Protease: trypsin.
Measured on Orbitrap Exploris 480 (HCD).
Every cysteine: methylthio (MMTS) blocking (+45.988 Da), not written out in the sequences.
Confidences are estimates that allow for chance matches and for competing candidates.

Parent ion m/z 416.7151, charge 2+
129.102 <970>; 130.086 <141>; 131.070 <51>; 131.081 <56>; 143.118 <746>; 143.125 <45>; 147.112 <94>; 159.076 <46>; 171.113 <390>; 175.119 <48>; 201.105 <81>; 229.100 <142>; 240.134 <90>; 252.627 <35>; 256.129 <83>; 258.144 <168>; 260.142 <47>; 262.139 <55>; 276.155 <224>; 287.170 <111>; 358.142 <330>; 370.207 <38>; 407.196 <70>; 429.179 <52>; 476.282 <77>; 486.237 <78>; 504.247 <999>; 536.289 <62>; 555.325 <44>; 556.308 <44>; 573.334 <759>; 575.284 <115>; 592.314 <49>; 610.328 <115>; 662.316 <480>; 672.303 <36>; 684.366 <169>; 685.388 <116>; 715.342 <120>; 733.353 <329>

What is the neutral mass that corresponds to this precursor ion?
831.416 Da. Working: subtract the proton mass 1.00728 from the m/z, then multiply by 2.

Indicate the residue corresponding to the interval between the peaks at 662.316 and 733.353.
The spacing of 71.037 matches alanine (A), whose residue mass is 71.037.

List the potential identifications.
VASAPMEK - 99%

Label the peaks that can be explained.
504.25 y4; 129.10 y1-H2O; 143.12 a2; 662.32 y6; 171.11 b2; 358.14 PME internal; 733.35 y7; 276.16 y2; 258.14 b3; 229.10 PM internal; 130.09 y1-NH3; 715.34 y7-H2O; 575.28 y5; 147.11 y1; 240.13 b3-H2O; 256.13 SAP internal; 201.11 PM-CO internal; 486.24 y4-H2O; 407.20 y3; 131.08 AS-CO internal; 429.18 APME internal; 159.08 AS internal; 252.63 y4^2

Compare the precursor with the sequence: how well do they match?
Theoretical m/z = 416.7153, thus error = -0.5 ppm.

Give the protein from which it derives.
asparagine--tRNA ligase (AXG93_285s1040, A0A176VRX9), residues 21 to 28 (not unique: other genes encoding it, 1).

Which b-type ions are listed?
b2 and b3.

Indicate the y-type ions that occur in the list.
y1, y2, y3, y4, y5, y6 and y7.